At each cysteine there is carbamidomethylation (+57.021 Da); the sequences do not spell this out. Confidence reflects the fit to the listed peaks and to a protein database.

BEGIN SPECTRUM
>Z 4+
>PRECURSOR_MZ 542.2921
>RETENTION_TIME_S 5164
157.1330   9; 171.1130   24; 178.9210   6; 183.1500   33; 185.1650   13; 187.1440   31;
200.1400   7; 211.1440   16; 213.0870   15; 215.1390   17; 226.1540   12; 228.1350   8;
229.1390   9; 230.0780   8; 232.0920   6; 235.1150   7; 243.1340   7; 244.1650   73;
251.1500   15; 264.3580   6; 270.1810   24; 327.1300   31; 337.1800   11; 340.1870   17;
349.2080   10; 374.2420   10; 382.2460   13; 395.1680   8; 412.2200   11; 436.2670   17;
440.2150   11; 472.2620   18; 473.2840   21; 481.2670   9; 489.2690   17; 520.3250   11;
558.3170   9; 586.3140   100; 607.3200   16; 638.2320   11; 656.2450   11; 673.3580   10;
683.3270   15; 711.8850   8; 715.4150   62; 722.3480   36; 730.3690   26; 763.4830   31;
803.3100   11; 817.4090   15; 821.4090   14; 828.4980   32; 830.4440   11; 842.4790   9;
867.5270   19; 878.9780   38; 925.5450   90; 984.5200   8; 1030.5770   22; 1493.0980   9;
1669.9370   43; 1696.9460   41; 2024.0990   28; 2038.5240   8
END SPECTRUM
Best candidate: AVVLHPLHYTFASGSPDNIK, probability 90%
Molecular formula: C100H152N26O28
Explained intensity: 27%
Bond coverage: 11 of 19
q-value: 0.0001
Protein: Pleiotropic regulator 1 (Plrg1, Q9WUC8)
Position in protein: 377-396
Organism: Rattus norvegicus
Neutral mass: 2165.139 Da
Residues whose order the peaks leave open: A1-V2, L4-H5, P6-H8, T10-A12, N18-K20
Interpreted peaks: 171.1130 b(2); 232.0920 int(SGS); 270.1810 b(3); 327.1300 int(PDN); 337.1800 y(6)++; 374.2420 y(3); 440.2150 int(PDNI); 489.2690 y(4); 520.3250 b(5); 586.3140 y(5); 673.3580 y(6); 730.3690 y(7); 817.4090 y(8); 830.4440 b(16)-H2O++; 867.5270 b(8); 1030.5770 b(9)
Another precursor seems to contribute: HDAATCFVDAGNAFK/3 at m/z 541.91, with 395.1680 b(4); 607.3200 y(6); 656.2450 b(6); 722.3480 y(7); 803.3100 b(7)

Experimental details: Source species: Rattus norvegicus. Protease used: trypsin. MS instrument: Q Exactive.